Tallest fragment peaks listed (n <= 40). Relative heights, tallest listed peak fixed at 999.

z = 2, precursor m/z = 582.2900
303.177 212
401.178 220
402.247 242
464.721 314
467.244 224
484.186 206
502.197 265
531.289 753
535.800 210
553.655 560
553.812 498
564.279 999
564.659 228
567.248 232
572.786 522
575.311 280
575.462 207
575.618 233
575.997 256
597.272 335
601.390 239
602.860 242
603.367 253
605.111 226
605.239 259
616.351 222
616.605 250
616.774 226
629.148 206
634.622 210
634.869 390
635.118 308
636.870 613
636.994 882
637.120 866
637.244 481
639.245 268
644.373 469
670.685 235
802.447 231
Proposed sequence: ETMGTIEVQR [confident]
Elemental formula: C47H82N14O18S
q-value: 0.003
Source protein: Mitochondrial import receptor subunit TOM70 (TOMM70, O94826)
Position in protein: 549-558
Taxon: Homo sapiens
Measured neutral mass: 1162.565 Da
Order not shown by the fragments: E1-T2, G4-T5, Q9-R10
Interpreted peaks: y2 (303.177) | y3 (402.247) | y8 2+ (467.244) | b5-H2O (502.197) | y4 (531.289) | y5 (644.373) | y7 (802.447)

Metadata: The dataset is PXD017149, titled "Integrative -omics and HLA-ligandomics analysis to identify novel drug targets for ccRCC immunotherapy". Material from Homo sapiens was analysed. Recorded for this sample: material: tumor tissue; clinical group: clear cell renal cell carcinoma; extract: HLA class I peptides (W6/32 immunoprecipitation). No protease was used to prepare these peptides. Peptides were fragmented with CID and the spectra were recorded on LTQ Orbitrap.